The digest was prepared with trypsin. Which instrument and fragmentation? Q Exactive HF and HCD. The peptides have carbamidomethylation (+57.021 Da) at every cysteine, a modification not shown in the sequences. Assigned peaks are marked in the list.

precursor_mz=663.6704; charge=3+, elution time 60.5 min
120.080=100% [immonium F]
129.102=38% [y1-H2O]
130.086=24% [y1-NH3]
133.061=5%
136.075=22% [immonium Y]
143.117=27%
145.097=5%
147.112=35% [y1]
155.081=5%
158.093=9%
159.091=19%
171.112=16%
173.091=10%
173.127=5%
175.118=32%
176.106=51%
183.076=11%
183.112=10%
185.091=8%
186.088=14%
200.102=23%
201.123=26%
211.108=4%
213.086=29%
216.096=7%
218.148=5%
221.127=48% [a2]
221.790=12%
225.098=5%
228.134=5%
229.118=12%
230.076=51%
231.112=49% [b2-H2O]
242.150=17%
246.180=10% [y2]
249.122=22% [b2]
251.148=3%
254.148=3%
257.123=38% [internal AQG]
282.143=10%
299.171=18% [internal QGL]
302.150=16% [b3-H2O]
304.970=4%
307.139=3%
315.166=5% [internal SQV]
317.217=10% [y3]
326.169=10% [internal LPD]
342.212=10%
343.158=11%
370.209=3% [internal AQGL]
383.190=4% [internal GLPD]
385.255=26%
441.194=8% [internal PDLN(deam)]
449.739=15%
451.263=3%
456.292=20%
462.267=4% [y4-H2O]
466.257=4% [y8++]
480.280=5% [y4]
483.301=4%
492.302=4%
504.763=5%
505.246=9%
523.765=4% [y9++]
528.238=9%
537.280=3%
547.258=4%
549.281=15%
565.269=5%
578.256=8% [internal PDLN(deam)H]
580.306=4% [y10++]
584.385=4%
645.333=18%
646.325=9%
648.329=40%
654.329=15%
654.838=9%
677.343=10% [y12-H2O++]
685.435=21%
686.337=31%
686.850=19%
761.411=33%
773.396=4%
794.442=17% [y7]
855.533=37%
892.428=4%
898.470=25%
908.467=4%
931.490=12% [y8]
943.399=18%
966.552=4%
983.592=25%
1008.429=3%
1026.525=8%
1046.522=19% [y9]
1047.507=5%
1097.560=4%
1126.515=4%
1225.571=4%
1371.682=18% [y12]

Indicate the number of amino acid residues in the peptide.
18 amino acid residues.

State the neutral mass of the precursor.
The value is 1987.989 Da, the product of (m/z − 1.00728) and 3.

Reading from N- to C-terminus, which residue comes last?
K (lysine).

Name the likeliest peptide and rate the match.
FTAQGLPDLN(deam)HSQVYAVK
Match probability: 99%

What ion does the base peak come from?
m/z 120.080 is identified as immonium F, representing the immonium ion of phenylalanine.

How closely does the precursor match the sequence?
Error in ppm: -5.5 (calculated m/z 663.6741).

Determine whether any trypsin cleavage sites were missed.
Zero.